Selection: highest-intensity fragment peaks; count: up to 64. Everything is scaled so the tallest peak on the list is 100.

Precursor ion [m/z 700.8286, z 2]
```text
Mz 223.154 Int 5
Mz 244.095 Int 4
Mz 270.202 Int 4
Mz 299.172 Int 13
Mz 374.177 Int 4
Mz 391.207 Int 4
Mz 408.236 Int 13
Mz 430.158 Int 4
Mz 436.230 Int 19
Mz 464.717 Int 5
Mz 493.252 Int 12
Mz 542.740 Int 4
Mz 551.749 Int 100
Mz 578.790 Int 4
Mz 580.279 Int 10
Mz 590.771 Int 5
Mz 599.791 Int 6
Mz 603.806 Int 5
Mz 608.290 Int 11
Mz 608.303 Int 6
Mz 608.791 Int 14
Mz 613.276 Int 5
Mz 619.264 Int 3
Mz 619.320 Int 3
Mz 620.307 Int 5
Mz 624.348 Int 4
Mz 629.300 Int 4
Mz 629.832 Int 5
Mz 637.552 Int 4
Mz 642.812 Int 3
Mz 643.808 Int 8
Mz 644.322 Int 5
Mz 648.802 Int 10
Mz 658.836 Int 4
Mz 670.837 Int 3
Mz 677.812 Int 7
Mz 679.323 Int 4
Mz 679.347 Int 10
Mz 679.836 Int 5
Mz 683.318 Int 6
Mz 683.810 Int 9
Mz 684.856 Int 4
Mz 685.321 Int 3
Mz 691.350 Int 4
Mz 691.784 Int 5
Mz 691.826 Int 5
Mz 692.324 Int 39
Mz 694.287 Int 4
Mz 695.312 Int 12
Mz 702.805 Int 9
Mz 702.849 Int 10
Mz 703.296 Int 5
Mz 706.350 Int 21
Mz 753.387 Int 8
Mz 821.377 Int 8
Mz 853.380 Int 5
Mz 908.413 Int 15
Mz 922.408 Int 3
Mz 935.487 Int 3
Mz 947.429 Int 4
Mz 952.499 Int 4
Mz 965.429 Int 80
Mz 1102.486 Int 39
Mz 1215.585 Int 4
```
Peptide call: NALHGSDSASSAQR, probability 99%
Modifications: none
Formula: C54H89N21O23
Neutral mass: 1399.643 Da
Order not shown by the fragments: S10-R14
Peak labels: y(6) 619.320, y(7) 706.350, y(8) 821.377, y(9) 908.413, y(10) 965.429, y(11) 1102.486, y(11) 2+ 551.749, y(12) 1215.585, y(12) 2+ 608.290, y(13) 2+ 643.808, b(3) 299.172, b(4) 436.230, b(5) 493.252, b(6) 580.279, b(7) 695.312, b(9) 853.380, y(10)-H2O 947.429, y(11)-H2O 2+ 542.740, b(10)-H2O 922.408, a(4) 408.236, prec-H2O 2+ 691.826, prec-NH3 2+ 692.324, y(12) 2+ iso1 608.791

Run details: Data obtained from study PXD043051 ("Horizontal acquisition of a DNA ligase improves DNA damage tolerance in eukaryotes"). Sample from Adineta vaga. Recorded for this sample: material: whole animal soluble protein extract. Proteolysis: trypsin. Acquired on timsTOF Pro.